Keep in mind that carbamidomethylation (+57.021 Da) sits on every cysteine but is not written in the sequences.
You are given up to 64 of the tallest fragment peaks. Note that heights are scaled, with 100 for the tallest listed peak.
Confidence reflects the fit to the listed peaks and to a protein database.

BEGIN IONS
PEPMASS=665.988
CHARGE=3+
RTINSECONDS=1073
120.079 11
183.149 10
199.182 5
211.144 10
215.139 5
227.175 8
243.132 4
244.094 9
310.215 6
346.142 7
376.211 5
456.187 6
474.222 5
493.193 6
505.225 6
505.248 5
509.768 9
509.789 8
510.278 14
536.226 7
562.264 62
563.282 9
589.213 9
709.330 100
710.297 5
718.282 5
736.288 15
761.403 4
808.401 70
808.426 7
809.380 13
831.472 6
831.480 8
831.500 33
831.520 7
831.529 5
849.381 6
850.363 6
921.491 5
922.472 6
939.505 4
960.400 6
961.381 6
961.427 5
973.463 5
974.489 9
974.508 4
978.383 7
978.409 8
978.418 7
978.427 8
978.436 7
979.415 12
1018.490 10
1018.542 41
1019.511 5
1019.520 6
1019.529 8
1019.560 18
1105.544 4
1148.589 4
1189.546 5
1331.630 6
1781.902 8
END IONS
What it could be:
1. DQTDEFLEPIVFGENSR (99%)
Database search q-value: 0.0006
Neutral mass: 1994.942 Da
Order not fixed by the main ion series: D1-Q2, T3-E5, E14-R17
Fragment assignments:
y4	505.248
y5	562.264
y6	709.330
y7	808.401
y8	921.491
y9	1018.542
y9++	509.768
b2	244.094
b5	589.213
b6	736.288
b7	849.381
b8	978.409
b6-H2O	718.282
b8-H2O	960.400
b8-NH3	961.381
internal PI-CO	183.149
internal PI	211.144
internal PIV	310.215
internal TDEF	493.193
imm F	120.079

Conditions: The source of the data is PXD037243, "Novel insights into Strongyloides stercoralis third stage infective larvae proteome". The biological material was derived from Strongyloides stercoralis. Digestion was done with trypsin. Source instrument: TripleTOF 5600.